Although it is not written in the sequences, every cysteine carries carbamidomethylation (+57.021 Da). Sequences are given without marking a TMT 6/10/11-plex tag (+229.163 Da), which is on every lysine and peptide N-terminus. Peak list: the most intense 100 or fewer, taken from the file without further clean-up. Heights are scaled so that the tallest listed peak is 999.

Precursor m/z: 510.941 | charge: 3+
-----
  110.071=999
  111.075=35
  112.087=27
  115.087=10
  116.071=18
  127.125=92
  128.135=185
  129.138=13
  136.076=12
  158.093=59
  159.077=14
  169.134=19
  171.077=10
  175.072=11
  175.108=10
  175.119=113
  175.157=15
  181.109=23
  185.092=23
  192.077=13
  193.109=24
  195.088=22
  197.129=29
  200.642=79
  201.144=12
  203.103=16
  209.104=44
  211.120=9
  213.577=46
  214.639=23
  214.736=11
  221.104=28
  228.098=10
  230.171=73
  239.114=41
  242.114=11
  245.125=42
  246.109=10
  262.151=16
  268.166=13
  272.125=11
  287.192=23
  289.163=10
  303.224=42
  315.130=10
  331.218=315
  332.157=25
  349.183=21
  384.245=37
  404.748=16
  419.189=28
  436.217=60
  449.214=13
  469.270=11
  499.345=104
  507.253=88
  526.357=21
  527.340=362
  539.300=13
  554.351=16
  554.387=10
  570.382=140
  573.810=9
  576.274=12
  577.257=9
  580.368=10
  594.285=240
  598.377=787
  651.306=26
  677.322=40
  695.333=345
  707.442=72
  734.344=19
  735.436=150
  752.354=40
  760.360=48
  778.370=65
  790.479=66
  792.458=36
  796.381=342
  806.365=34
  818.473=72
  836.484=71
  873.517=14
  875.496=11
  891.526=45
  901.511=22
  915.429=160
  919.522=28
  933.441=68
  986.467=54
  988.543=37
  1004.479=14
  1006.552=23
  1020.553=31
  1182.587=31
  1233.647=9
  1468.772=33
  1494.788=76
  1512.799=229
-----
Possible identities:
#1 TPVAHTTSASSSR	high, 99%
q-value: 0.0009; Source protein: Mucin-6 (MUC6, Q6W4X9); Protein positions: 1949-1961; Protein's organism: Homo sapiens
What each peak is:
- 110.071: Imm-H
- 598.377: b4
- 527.340: b3
- 695.333: y7
- 796.381: y8
- 331.218: b1
- 594.285: y6
- 128.135: tag reporter
- 915.429: y9-H2O
- 735.436: b5
- 570.382: a4
- 175.119: y1
- 499.345: a3
- 127.125: tag reporter
- 507.253: y5
- 230.171: tag ion
- 707.442: a5
- 818.473: b6-H2O
- 836.484: b6
- 933.441: y9
- 778.370: y8-H2O
- 436.217: y4
- 158.093: y1-NH3
- 986.467: y10-H2O
- 209.104: internal AH
- 303.224: a1
- 245.125: y2-NH3
- 239.114: internal HT
- 677.322: y7-H2O
- 111.075: Imm-H M+1
- 1182.587: y12-H2O
- 197.129: internal PV
- 419.189: y4-NH3
- 919.522: b7-H2O
- 221.104: internal HT-H2O
- 112.087: Imm-R-NH3
- 332.157: y3-NH3
- 1006.552: b8-H2O
- 181.109: internal AH-CO
- 185.092: internal TT-H2O
- 349.183: y3
- 169.134: internal PV-CO
- 203.103: internal TT
- 262.151: y2
- 1004.479: y10
- 159.077: internal SA
- 268.166: internal PVA
- 129.138: tag reporter
- 539.300: b9-H2O(2+)
- 576.274: y6-H2O
- 175.072: internal SS
- 469.270: b7(2+)
- 175.108: internal TT-CO
- 228.098: internal SAS-H2O
- 580.368: b4-H2O
- 246.109: internal SAS
- 577.257: y6-NH3
- 211.120: internal HT-CO

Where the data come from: Sample species: Homo sapiens. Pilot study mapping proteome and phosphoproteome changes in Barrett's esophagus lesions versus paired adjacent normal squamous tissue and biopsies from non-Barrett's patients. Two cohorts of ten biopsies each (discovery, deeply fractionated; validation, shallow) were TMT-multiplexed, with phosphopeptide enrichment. Sample details: material: esophageal biopsy; multiplexed: Barrett's esophagus, paired adjacent normal and non-Barrett's control biopsies. Protein cleavage by trypsin. Spectrometer: Q Exactive HF-X. The peak lists were processed by MaxQuant, which moves fragments of known charge to their 1+ m/z.